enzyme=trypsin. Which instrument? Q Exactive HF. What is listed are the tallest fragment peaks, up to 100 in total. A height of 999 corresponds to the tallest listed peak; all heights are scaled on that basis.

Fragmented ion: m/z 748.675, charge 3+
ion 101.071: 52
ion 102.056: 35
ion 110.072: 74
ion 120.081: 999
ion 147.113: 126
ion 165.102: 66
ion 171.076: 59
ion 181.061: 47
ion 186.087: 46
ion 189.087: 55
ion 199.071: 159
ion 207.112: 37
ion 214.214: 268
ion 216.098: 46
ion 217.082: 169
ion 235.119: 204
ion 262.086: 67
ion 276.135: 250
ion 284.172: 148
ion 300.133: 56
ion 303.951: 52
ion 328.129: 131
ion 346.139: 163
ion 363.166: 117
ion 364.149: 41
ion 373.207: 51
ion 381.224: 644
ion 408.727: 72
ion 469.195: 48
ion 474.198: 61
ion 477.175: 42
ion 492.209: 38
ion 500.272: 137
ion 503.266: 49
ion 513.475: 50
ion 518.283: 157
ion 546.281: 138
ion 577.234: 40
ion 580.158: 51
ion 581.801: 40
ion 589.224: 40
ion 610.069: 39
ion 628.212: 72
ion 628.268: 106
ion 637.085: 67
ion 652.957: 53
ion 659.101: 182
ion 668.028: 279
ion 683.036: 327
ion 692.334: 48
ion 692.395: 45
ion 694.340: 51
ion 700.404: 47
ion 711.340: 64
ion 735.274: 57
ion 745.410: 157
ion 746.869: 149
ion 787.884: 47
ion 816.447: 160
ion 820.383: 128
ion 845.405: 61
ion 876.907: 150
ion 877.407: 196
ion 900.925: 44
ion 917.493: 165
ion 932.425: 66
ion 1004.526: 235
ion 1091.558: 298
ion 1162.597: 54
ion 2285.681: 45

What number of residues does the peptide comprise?
It contains 20 residues.

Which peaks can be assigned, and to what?
101.071: immonium Q
102.056: a1
110.072: immonium H
120.081: immonium F
147.113: y1
186.087: int. NA
189.087: a2
199.071: b2-H2O
216.098: int. SQ
217.082: b2
235.119: int. HP
262.086: int. NM[Oxidation]
276.135: int. FQ
284.172: y2
346.139: b3-H2O
363.166: int. SFQ
364.149: b3
373.207: y6++
381.224: y3
408.727: y7++
474.198: b4-H2O
477.175: int. QNM[Oxidation]S
492.209: b4
500.272: y4-H2O
518.283: y4
546.281: y10++
581.801: y11++
589.224: b5-NH3
694.340: y13-NH3++
735.274: b6-H2O
745.410: y6
816.447: y7
876.907: y16++
877.407: y16++ M+1
917.493: y8
932.425: y17-NH3++
1004.526: y9
1091.558: y10
1162.597: y11

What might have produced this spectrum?
ESFQNM[Oxidation]SQNASSTANIHPHK - 99%

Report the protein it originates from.
Rho GTPase-activating protein 21 (Arhgap21, Q6DFV3), residues 1913 to 1932.

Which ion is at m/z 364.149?
The m/z 364.149 peak is b3, meaning the first 3 residues (ESF), charge 1+.